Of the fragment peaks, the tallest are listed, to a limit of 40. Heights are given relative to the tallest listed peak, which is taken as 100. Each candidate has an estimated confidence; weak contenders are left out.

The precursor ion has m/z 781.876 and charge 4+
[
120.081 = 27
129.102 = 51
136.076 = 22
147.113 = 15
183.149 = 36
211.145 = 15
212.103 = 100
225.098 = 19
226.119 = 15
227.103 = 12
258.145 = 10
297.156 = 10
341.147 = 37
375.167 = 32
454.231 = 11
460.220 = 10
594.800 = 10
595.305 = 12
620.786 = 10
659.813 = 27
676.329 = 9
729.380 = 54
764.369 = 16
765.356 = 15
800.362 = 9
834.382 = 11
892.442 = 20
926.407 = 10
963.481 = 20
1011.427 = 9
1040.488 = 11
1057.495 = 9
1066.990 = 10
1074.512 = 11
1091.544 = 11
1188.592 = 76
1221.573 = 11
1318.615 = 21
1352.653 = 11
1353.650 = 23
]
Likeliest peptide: no peptide assigned
Precursor neutral mass: 3123.475 Da

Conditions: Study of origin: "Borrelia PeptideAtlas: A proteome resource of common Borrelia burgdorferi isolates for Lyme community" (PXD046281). Species: Borreliella burgdorferi. Recorded for this sample: run type: fraction series; strain: B31-5A4; extract: total proteome, high pH reversed-phase fractionation; fraction: fraction 13.